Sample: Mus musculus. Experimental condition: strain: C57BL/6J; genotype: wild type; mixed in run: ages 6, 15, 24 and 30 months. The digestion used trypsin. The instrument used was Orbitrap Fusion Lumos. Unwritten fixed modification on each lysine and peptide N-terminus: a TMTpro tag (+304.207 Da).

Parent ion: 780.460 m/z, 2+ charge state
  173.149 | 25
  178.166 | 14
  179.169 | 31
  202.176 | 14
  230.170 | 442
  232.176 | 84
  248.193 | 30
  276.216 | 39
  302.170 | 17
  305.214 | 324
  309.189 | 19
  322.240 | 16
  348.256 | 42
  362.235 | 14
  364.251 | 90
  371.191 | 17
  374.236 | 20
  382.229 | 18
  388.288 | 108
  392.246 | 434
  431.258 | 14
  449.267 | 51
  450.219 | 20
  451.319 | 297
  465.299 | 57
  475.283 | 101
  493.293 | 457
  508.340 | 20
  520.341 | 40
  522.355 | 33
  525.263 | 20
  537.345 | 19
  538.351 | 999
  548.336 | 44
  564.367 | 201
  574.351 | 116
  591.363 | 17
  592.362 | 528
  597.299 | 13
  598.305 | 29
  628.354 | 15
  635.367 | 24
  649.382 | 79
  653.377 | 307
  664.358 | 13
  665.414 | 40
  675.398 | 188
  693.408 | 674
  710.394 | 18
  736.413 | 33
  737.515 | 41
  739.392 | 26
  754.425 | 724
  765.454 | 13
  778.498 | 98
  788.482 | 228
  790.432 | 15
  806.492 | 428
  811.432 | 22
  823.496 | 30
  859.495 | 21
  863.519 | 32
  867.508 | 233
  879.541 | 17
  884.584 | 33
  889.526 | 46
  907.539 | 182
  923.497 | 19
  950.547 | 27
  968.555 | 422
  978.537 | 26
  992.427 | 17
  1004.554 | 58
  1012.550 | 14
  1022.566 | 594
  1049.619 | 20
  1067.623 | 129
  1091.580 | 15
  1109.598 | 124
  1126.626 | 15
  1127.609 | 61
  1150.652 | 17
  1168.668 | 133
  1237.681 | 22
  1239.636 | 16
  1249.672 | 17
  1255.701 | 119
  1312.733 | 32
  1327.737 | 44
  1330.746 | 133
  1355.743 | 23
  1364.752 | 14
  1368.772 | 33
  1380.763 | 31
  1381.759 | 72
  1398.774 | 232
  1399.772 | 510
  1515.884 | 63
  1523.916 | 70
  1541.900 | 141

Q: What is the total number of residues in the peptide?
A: Residues: 9.

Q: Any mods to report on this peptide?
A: The answer is no.

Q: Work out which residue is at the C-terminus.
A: Lysine, written K.

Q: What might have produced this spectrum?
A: STVTITDSK (confidence 0.99)

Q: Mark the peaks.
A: 302.170 internal TVT, 305.214 tag ion, 364.251 a1, 392.246 b1, 451.319 y1, 465.299 a2, 475.283 b2-18, 493.293 b2, 520.341 y2-18, 538.351 y2, 564.367 a3, 574.351 b3-18, 592.362 b3, 635.367 y3-18, 653.377 y3, 665.414 a4, 675.398 b4-18, 693.408 b4, 736.413 y4-18, 754.425 y4, 778.498 a5, 788.482 b5-18, 806.492 b5, 867.508 y5, 879.541 a6, 889.526 b6-18, 907.539 b6, 950.547 y6-18, 968.555 y6, 1004.554 b7-18, 1022.566 b7, 1049.619 y7-18, 1067.623 y7, 1091.580 b8-18, 1109.598 b8, 1150.652 y8-18, 1168.668 y8

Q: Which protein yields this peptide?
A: Titin (Ttn, A2ASS6), residues 15535 to 15543.